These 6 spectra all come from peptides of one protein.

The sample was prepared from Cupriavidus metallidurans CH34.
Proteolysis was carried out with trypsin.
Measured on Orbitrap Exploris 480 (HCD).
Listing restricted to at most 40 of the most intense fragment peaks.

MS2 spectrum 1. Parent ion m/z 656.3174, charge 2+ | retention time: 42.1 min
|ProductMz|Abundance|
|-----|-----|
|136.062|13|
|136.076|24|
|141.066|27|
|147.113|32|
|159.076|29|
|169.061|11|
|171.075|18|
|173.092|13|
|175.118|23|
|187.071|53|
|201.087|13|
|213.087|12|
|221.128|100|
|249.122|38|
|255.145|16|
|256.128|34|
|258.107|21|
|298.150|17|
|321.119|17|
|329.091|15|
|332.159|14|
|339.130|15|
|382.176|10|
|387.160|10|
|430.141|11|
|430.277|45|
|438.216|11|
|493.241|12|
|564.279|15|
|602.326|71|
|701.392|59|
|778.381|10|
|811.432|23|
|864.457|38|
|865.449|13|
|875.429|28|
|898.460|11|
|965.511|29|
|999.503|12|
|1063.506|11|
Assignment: TFTSPDVAAM[+15.9949]QK [secure]
Peak assignments: 147.113 = y1, 221.128 = a2, 249.122 = b2, 332.159 = b3-H2O, 438.216 = y8++, 493.241 = y4, 564.279 = y5, 778.381 = y7, 811.432 = y8-CH4SO, 875.429 = y8, 898.460 = y9-CH4SO, 999.503 = y10-CH4SO, 1063.506 = y10
Likely co-fragmented peptide: EGC[+57.0215]TYVGDGVVR (2+, m/z 656.30): 175.118 = y1, 187.071 = b2, 430.277 = y4, 602.326 = y6, 701.392 = y7, 864.457 = y8

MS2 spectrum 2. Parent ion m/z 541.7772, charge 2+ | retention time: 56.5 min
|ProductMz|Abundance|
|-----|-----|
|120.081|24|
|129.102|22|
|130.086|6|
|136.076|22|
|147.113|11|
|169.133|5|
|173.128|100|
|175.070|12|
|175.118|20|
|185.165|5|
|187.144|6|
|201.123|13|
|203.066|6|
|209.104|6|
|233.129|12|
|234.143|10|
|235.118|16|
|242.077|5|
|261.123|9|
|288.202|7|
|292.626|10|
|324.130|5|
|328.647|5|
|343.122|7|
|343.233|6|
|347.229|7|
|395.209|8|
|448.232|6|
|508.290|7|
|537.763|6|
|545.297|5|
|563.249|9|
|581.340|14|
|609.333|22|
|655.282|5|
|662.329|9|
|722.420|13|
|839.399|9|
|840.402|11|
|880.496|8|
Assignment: DSGTITLGYR [secure]
Peak assignments: 136.076 = immonium Y, 175.070 = a2, 175.118 = y1, 203.066 = b2, 242.077 = b3-H2O, 343.122 = b4-H2O, 395.209 = y3, 508.290 = y4, 609.333 = y5, 722.420 = y6, 880.496 = y8

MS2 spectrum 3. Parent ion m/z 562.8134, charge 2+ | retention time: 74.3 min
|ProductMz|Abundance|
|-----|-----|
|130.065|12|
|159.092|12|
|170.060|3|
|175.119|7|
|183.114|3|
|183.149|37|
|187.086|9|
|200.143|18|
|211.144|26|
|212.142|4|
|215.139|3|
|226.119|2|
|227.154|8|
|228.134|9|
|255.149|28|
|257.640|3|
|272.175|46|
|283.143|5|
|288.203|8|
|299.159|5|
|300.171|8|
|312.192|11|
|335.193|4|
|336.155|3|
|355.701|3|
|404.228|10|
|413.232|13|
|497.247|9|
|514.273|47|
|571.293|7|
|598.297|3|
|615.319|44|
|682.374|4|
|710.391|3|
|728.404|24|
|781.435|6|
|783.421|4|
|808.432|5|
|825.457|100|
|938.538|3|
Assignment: WLPLTPQNR [secure]
Peak assignments: 159.092 = immonium W, 175.119 = y1, 183.149 = int. LP-CO, 211.144 = int. LP, 215.139 = int. LT, 226.119 = int. PQ, 257.640 = y4++, 272.175 = a2, 299.159 = y5-H2O++, 300.171 = b2, 312.192 = int. PLT, 355.701 = y6-H2O++, 404.228 = y7-H2O++, 413.232 = y7++, 497.247 = y4-NH3, 514.273 = y4, 598.297 = y5-NH3, 615.319 = y5, 710.391 = y6-H2O, 728.404 = y6, 808.432 = y7-NH3, 825.457 = y7, 938.538 = y8

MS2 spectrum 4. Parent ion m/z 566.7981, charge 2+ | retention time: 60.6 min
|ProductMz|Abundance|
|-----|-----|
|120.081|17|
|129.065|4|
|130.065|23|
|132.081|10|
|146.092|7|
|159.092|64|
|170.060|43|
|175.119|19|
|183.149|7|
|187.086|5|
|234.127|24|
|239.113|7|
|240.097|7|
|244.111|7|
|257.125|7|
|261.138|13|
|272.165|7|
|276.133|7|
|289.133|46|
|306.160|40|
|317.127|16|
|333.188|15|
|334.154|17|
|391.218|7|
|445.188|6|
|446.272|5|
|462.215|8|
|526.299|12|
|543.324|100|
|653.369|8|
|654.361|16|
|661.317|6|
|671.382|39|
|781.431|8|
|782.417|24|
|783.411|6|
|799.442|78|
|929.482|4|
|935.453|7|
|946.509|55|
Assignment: WFQQPIGTR [secure]
Peak assignments: 120.081 = immonium F, 159.092 = immonium W, 175.119 = y1, 257.125 = int. QQ, 272.165 = y5++, 276.133 = int. FQ, 306.160 = a2, 333.188 = y3, 334.154 = b2, 391.218 = y7-H2O++, 445.188 = b3-NH3, 446.272 = y4, 462.215 = b3, 526.299 = y5-NH3, 543.324 = y5, 653.369 = y6-H2O, 654.361 = y6-NH3, 671.382 = y6, 781.431 = y7-H2O, 782.417 = y7-NH3, 799.442 = y7, 929.482 = y8-NH3, 946.509 = y8

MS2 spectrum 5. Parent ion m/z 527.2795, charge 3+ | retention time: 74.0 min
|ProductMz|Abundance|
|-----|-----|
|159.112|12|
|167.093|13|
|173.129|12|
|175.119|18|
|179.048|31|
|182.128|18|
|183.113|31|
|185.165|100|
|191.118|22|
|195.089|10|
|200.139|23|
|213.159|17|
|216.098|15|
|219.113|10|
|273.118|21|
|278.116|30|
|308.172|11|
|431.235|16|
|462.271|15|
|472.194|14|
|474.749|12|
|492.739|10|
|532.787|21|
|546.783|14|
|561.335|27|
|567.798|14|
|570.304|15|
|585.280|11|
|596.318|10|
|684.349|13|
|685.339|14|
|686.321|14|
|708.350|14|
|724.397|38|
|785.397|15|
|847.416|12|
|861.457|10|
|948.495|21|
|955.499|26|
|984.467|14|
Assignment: QVAFSVSHYVSTVR [secure]
Peak assignments: 175.119 = y1, 200.139 = a2, 431.235 = y7++, 462.271 = y4, 474.749 = y8++, 561.335 = y5, 567.798 = y10++, 724.397 = y6, 861.457 = y7, 948.495 = y8

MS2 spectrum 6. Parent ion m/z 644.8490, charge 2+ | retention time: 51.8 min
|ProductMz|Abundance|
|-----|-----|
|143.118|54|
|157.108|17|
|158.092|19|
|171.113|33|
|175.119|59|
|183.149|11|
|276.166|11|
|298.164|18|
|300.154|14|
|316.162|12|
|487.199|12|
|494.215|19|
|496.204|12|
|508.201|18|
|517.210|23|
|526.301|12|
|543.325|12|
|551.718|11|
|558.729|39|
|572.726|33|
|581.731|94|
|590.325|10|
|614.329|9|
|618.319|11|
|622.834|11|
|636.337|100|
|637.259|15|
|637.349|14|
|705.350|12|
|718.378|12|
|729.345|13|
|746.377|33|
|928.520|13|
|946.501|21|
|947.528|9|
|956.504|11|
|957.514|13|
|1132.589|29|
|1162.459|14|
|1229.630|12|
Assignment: RWFQQPIGTR [secure]
Peak assignments: 157.108 = y1-H2O, 158.092 = y1-NH3, 175.119 = y1, 276.166 = y2, 316.162 = y3-NH3, 526.301 = y5-NH3, 543.325 = y5, 618.319 = b4, 636.337 = prec-NH3++, 718.378 = a5, 729.345 = b5-NH3, 746.377 = b5, 928.520 = a7, 946.501 = y8, 956.504 = b7, 957.514 = b7 M+1, 1132.589 = y9

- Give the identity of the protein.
  Glutamate/aspartate transport protein (ABC superfamily, peri_bind) high affinity periplasmic solute-binding protein (gltI, Q1LEI1).

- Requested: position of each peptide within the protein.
  DSGTITLGYR (42-51), WLPLTPQNR (94-102), QVAFSVSHYVSTVR (127-140), TFTSPDVAAMQK (258-269), RWFQQPIGTR (270-279), WFQQPIGTR (271-279).

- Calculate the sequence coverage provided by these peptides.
  Of 304 residues, they cover 55 (18%).